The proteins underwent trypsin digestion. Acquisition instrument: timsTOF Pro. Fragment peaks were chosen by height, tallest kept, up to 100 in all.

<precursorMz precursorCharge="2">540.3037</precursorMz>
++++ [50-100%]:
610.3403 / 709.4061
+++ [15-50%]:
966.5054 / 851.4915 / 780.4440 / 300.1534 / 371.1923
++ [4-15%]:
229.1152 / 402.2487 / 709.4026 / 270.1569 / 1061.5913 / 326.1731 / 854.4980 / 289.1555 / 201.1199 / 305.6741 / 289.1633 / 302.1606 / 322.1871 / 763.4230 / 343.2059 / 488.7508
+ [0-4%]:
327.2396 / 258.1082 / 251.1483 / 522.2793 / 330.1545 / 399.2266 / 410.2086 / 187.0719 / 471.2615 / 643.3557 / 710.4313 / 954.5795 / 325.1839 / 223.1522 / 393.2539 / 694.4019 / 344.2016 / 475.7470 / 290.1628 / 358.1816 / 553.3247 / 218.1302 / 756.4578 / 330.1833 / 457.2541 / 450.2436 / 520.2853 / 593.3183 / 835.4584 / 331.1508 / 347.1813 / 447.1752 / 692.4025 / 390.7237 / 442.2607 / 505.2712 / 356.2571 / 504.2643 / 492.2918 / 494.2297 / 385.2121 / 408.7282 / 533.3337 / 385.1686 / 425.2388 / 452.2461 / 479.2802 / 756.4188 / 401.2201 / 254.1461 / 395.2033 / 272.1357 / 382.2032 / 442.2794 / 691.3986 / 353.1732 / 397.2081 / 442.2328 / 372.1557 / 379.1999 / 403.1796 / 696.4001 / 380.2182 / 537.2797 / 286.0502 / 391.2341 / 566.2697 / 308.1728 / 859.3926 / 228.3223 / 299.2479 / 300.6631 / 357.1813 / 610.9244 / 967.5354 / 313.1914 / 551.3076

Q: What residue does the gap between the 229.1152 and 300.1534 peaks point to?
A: Gap of 71.0382 observed, consistent with residue mass 71.0371 for alanine (A).

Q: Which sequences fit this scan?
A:
  LDAAVAHINR (very high)

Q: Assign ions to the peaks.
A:
289.1633: y2
402.2487: y3
610.3403: y5
305.6741: y5++
709.4061: y6
780.4440: y7
390.7237: y7++
851.4915: y8
966.5054: y9
229.1152: b2
300.1534: b3
371.1923: b4
272.1357: y2-NH3
385.2121: y3-NH3
522.2793: y4-NH3
593.3183: y5-NH3
763.4230: y7-NH3
452.2461: b5-H2O
201.1199: a2
187.0719: int(DA)
223.1522: int(HI-CO)
251.1483: int(HI)
258.1082: int(DAA)
308.1728: int(VAH)
322.1871: int(AHI)

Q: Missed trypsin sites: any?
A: Zero.